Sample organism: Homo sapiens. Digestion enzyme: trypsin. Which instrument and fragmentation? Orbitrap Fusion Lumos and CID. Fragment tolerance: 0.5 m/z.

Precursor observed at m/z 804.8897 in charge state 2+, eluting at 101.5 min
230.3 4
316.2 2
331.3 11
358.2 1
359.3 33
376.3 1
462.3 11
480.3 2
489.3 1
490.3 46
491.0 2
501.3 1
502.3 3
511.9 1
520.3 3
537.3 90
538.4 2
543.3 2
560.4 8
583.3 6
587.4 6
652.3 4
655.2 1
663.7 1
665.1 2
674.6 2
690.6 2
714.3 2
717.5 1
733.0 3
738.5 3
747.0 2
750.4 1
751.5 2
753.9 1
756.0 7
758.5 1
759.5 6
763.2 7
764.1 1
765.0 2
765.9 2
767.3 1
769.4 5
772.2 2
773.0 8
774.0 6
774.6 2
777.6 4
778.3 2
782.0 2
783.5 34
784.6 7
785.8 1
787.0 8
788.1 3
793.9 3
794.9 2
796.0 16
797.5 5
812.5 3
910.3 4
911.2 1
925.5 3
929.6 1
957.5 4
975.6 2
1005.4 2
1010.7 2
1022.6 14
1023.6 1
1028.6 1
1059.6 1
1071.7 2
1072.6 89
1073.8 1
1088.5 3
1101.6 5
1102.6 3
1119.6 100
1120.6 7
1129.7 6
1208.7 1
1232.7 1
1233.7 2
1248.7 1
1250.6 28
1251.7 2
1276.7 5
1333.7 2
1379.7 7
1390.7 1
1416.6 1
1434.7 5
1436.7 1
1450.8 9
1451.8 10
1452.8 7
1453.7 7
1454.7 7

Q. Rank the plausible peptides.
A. [TMT6plex]-EMPPLC[Carbamidomethyl]DGFGTR
Conf.: 99%
Alternative assignments: n/a

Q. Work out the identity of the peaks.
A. 316.2 -> y3-NH3+, 331.3 -> a1+, 359.3 -> b1+, 462.3 -> a2+ or y4-H2O+, 490.3 -> b2+, 520.3 -> y5-NH3+, 537.3 -> y5+, 538.4 -> y5+ M+1, 560.4 -> y10++, 587.4 -> b3+, 652.3 -> y6+, 796.0 -> parent-H2O++, 797.5 -> b5+, 812.5 -> y7+, 925.5 -> y8+, 957.5 -> b6+, 1022.6 -> y9+, 1023.6 -> y9+ M+1, 1072.6 -> b7+, 1119.6 -> y10+, 1120.6 -> y10+ M+1, 1129.7 -> b8+, 1250.6 -> y11+, 1251.7 -> y11+ M+1, 1276.7 -> b9+, 1434.7 -> b11+

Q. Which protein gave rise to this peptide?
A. DEP domain-containing protein 1B (DEPDC1B, Q8WUY9), residues 342 to 353.